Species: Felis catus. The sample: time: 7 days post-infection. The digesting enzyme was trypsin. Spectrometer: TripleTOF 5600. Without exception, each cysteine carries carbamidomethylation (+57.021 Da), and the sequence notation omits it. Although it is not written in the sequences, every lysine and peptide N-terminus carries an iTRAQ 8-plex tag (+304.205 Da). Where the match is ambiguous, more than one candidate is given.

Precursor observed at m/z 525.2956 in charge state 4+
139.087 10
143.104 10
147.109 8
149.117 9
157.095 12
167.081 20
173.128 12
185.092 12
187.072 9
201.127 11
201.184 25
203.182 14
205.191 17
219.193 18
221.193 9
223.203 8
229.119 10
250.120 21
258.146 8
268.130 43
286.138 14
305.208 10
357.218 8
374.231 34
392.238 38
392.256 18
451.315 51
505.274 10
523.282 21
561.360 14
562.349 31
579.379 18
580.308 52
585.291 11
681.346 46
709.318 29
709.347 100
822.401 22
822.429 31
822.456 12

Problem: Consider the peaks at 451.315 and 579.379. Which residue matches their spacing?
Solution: The peaks are 128.064 apart, matching glutamine (Q) with residue mass 128.059.

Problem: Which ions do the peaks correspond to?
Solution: 451.315: y1 +K, 579.379: y2 +Q, 392.238: b1 +S, 523.282: b2 +M, 580.308: b3 +G, 709.347: b4 +E, 822.429: b5 +L, 561.360: y2-H2O, 562.349: y2-NH3, 505.274: b2-H2O, 681.346: a4, 157.095: internal PS-CO, 167.081: internal PS-H2O, 185.092: internal PS, 187.072: internal GE, 229.119: internal VE, 286.138: internal PST

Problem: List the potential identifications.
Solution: {"SMGELPSTVEALQK": 0.99}

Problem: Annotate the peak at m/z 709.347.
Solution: Peak m/z 709.347 -> b4: the first 4 residues (SMGE), charge 1+.